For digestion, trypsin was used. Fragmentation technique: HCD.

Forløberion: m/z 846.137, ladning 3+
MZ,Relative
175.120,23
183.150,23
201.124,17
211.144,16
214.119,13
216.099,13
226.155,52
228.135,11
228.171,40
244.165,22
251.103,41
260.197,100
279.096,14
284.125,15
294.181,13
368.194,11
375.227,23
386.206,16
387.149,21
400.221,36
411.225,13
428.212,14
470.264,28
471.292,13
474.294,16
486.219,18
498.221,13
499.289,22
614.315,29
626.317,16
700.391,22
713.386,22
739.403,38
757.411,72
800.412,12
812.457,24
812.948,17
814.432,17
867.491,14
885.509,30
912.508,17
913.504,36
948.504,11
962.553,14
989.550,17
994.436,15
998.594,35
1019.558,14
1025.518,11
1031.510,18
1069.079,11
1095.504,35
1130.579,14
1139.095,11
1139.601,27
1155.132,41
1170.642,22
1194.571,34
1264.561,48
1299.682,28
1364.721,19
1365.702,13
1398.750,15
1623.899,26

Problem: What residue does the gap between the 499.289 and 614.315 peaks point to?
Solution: The gap amounts to 115.026; the matching residue is aspartate (D) at residue mass 115.027.

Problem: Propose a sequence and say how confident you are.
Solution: VKGDVDVSLPKVEGDLKGPEVDIK
ID confidence: 99%

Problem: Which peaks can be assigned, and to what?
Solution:
201.124	int(SL)
211.144	b_2-NH3+
226.155	int(PK)
228.171	b_2+
260.197	y_2+
284.125	int(GPE)
375.227	y_3+
400.221	b_4+
471.292	a_5+
474.294	y_4+
499.289	b_5+
614.315	b_6+
626.317	int(PKVEGD)
700.391	y_6+
713.386	b_7+
739.403	y_7-H2O+
757.411	y_7+
800.412	b_8+
812.457	y_15++
867.491	y_8-H2O+
885.509	y_8+
912.508	y_17++
913.504	b_9+
998.594	y_9+
1019.558	y_19++
1069.079	y_20++
1130.579	b_22-NH3++
1139.095	b_22++
1139.601	b_22++ M+1
1155.132	y_22++
1170.642	y_11+
1299.682	y_12+
1398.750	y_13+
1623.899	y_15+

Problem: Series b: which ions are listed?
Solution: b2, b4, b5, b6, b7, b8, b9 and b22.